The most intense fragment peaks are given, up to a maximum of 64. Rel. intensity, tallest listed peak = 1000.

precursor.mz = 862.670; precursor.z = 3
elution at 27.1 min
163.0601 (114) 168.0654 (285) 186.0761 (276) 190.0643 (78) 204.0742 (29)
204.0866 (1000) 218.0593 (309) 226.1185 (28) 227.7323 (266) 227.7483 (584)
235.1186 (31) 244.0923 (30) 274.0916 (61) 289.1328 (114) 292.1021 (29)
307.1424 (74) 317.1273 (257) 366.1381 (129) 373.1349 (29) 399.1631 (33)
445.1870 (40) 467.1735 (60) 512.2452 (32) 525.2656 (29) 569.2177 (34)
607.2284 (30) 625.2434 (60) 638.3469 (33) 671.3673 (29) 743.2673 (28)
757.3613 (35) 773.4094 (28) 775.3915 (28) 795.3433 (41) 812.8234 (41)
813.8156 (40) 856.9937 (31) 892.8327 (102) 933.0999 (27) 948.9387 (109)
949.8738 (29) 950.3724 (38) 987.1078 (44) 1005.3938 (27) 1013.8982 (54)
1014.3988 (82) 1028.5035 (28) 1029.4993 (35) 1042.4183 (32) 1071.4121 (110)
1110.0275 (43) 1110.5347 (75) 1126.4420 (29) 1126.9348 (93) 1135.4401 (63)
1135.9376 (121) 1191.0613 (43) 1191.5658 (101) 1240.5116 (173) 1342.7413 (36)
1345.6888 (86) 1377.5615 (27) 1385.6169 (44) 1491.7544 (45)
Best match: C(+57.02)GVQDEIC(+57.02)SC(+57.02)HPTC(+57.02)SGLGTC(+57.02)C(+57.02)K 99%
Chemical formula: C98H160N32O38S6 | Calculated monoisotopic mass: 2584.9896 Da | Explained intensity: 34% | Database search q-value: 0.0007 | Precursor neutral mass: 2584.988 Da
Fragment assignments: y2 at 307.1424; y3 at 467.1735; y5 at 625.2434; y7 at 795.3433; y9 at 1042.4183; y11 at 1240.5116; y12 at 1377.5615; y14++ at 812.8234; y15++ at 892.8327; y17++ at 1013.8982; y18++ at 1071.4121; y19++ at 1135.4401; b2 at 218.0593; b3 at 317.1273; b4 at 445.1870; y5-H2O at 607.2284; y10-NH3 at 1126.4420; y17-NH3++ at 1005.3938; y19-NH3++ at 1126.9348; a2 at 190.0643; a3 at 289.1328; parent-NH3+++ at 856.9937; internal QDE at 373.1349; y17++ isotope at 1014.3988; y19++ isotope at 1135.9376

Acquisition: For digestion, trypsin was used. Tandem mass spectra were obtained by HCD.